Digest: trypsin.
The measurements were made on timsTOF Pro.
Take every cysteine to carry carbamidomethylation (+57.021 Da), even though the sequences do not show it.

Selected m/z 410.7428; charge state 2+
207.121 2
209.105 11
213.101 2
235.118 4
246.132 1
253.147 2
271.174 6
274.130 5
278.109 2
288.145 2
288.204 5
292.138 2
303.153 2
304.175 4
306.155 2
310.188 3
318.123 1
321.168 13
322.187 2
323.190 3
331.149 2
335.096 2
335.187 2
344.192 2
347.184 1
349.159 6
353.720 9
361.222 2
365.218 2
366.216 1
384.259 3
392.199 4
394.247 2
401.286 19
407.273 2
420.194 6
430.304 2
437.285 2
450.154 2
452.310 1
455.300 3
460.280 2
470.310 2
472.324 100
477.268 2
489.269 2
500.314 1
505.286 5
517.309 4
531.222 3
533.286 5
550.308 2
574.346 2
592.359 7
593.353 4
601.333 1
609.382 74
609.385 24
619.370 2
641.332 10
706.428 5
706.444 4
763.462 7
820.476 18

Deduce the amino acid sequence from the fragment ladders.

The precursor is at m/z 410.7428, its charge is 2+, and its neutral mass is 819.471 Da.

Beginning at water plus a proton (19.018), read the y ions from the C-terminus:
y2 288.204: +269.186 = a gap that could be L/I + R
y3 401.286: +113.082 = L/I
y4 472.324: +71.038 = A
y5 609.382: +137.058 = H
y6 706.444: +97.062 = P
y7 763.462: +57.018 = G
Interval from the last y ion to the full peptide (MH+): 57.02 = G

b series, read from the N-terminus, starting from a proton (1.007):
b 349.159: +348.152 = a gap, left open
b 420.194: +71.035 = A
b 533.286: +113.092 = L/I
Step from the last b ion to MH+ less water: 269.18 = a gap that could be L/I + R

Putting the steps together: GGPHAL<269.186>. This is not a full sequence. Any L could be I.

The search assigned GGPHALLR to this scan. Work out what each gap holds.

- LR: calculated 269.185, observed 269.186
Calculated mass 819.472 Da; observed 819.471 Da.

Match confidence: 0.99
Peak labels:
- 472.32: y4
- 609.38: y5
- 401.29: y3
- 820.48: prec
- 321.17: a4
- 209.11: internal HA
- 353.72: y6++
- 592.36: y5-NH3
- 763.46: y7
- 420.19: b5
- 349.16: b4
- 271.17: y2-NH3
- 533.29: b6
- 288.20: y2
- 505.29: a6
- 706.44: y6
- 235.12: internal PH
- 455.30: y4-NH3
- 384.26: y3-NH3
- 331.15: b4-H2O
- 322.19: internal HAL
- 306.16: internal PHA
- 292.14: internal GPH